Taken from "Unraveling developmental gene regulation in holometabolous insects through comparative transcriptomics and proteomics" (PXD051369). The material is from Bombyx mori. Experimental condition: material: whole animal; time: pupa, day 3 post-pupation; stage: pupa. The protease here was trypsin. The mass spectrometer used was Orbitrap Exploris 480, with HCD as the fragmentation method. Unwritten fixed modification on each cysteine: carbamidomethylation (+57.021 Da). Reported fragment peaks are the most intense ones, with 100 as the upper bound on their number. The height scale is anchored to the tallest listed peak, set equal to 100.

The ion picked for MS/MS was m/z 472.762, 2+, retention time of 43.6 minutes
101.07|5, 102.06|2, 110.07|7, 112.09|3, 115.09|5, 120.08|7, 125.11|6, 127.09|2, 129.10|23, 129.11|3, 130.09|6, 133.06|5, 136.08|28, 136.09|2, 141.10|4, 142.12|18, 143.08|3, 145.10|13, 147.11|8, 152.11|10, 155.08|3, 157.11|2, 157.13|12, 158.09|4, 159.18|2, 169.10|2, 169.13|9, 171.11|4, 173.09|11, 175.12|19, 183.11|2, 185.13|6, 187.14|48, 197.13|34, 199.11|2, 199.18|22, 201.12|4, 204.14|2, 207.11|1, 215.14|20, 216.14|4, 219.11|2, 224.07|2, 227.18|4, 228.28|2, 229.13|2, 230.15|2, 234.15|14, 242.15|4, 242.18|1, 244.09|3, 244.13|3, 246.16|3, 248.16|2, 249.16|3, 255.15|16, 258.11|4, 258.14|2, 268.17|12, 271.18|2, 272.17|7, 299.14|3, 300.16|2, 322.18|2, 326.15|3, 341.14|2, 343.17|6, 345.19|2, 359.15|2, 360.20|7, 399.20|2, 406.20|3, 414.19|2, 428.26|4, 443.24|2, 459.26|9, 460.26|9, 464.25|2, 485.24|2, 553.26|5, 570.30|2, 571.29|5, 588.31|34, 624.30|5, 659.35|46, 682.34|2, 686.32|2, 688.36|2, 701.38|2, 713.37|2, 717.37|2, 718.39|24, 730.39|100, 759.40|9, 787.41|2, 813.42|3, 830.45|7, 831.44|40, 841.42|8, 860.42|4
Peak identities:
112.09: Imm-R-NH3
115.09: int. AA-CO
129.11: Imm-R
143.08: int. AA
145.10: int. TA-CO
155.08: int. TA-H2O
157.11: y1-H2O
158.09: y1-NH3
173.09: int. TA
175.12: y1
187.14: a2
197.13: b2-H2O
215.14: b2
229.13: y2-NH3
244.13: int. TAA
246.16: y2
258.11: int. AAD
268.17: b3-H2O
360.20: y3
464.25: p-NH3++
570.30: y5-H2O
571.29: y5-NH3
588.31: y5
659.35: y6
682.34: b7-NH3
730.39: y7
813.42: y8-H2O
831.44: y8
Suggested sequence: LTAADINAR, 99%
Mods: none
Formula: C39H69N13O14
Bond coverage: 7 of 8
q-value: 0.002
Measured neutral mass: 943.509 Da
Residues the ladder does not order: D5-I6